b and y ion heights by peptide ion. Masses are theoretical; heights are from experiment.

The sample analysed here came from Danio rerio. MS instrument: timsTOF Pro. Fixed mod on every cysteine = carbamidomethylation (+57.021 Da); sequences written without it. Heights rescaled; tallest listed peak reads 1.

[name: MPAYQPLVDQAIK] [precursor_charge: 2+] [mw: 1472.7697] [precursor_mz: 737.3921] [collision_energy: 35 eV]
229.101	0.20 [b2]
260.197	0.34 [y2]
300.138	1.00 [b3]
331.234	0.50 [y3]
459.293	0.86 [y4]
463.201	0.88 [b4]
574.320	0.45 [y5]
591.260	0.74 [b5]
673.388	0.09 [y6]
786.472	0.15 [y7]
801.396	0.29 [b7]
883.525	0.39 [y8]
900.465	0.32 [b8]
1011.583	0.34 [y9]
1015.492	0.45 [b9]
1143.550	0.33 [b10]
1174.647	0.55 [y10]
1214.587	0.34 [b11]
1245.684	0.19 [y11]
1342.737	0.07 [y12]

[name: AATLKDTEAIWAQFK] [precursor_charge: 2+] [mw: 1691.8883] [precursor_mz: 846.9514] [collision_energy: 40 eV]
244.129	0.15 [b3]
294.181	0.39 [y2]
357.213	1.00 [b4]
422.240	0.55 [y3]
485.308	0.28 [b5]
493.277	0.52 [y4]
600.335	0.49 [b6]
679.356	0.34 [y5]
701.383	0.49 [b7]
830.425	0.30 [b8]
863.477	0.54 [y7]
901.463	0.28 [b9]
992.520	0.62 [y8]
1014.547	0.17 [b10]
1093.568	0.30 [y9]
1208.595	0.31 [y10]
1449.774	0.34 [y12]

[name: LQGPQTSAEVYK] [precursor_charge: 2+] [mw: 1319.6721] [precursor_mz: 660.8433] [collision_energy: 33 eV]
299.171	0.84 [b3]
310.176	0.96 [y2]
409.245	1.00 [y3]
524.283	0.70 [b5]
538.287	0.92 [y4]
609.324	0.98 [y5]
696.356	0.84 [y6]
712.362	0.66 [b7]
797.404	0.40 [y7]
925.463	0.20 [y8]
1022.515	0.66 [y9]
1079.537	0.86 [y10]
1207.595	0.60 [y11]